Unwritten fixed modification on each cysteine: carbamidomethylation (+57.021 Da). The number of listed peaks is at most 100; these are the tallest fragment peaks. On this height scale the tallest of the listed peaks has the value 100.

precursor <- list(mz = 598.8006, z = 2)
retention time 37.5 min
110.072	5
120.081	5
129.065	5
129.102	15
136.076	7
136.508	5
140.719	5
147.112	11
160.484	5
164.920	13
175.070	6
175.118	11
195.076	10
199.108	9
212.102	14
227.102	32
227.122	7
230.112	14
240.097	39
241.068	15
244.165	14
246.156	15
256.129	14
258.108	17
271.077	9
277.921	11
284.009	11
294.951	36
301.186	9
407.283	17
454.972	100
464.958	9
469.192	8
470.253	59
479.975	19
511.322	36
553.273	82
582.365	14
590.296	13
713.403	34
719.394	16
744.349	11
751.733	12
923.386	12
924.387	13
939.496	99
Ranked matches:
#1 QEPEMAPLGPK (high)
Modified residues: none
Formula: C52H85N13O17S
Monoisotopic mass: 1195.5907 Da
Error: -3.4 ppm
Share of listed intensity explained: 39%
Backbone bonds with an ion: 7 of 10
Protein match: Amyloid beta precursor protein binding family B member 1 (APBB1, O00213)
Protein's organism: Homo sapiens
Measured neutral mass: 1195.587 Da
Order not shown by the fragments: Q1-E2, P3-E4, P7-L8
Identified fragments: y1-18 at 129.10; y1 at 147.11; a2 at 230.11; b2-18 at 240.10; y2 at 244.17; b2 at 258.11; y3 at 301.19; y9^2 at 470.25; y5 at 511.32; y6 at 582.37; y7 at 713.40; y9 at 939.50

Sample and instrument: organism=Homo sapiens. Ion dissociation was performed by HCD.